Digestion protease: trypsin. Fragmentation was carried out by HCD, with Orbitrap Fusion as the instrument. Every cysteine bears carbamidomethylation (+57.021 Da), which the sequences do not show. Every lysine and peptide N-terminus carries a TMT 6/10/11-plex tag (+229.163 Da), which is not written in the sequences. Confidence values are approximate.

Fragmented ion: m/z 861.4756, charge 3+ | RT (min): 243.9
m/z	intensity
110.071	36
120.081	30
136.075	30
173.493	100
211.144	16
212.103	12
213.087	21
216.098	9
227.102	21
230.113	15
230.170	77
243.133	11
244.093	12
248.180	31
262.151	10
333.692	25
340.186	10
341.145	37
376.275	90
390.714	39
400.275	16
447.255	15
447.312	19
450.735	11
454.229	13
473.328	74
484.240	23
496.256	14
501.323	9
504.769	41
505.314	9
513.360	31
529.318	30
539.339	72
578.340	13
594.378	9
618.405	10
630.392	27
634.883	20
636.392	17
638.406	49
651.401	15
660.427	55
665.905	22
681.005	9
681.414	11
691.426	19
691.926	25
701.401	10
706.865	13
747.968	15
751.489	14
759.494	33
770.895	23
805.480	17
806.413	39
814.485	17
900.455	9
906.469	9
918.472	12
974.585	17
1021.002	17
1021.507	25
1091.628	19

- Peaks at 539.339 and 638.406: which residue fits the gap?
  The gap is 99.067, which matches valine (V), residue mass 99.068.

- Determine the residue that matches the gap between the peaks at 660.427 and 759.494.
  gap=99.067; residue=valine (V); residue mass=99.068

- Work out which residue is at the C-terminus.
  K = lysine.

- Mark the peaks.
  376.275 [y1], 539.339 [y2], 638.406 [y3], 751.489 [y4], 1091.628 [y7], 400.275 [b2], 513.360 [b3], 660.427 [b4], 759.494 [b5], 974.585 [b7], 341.145 [int(PDQ)], 454.229 [int(PDQL)], 120.081 [immonium F], 136.075 [immonium Y], 230.170 [intact tag]

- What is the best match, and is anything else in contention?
  * GLLFVTNIDSSDPDQLVYK [99%]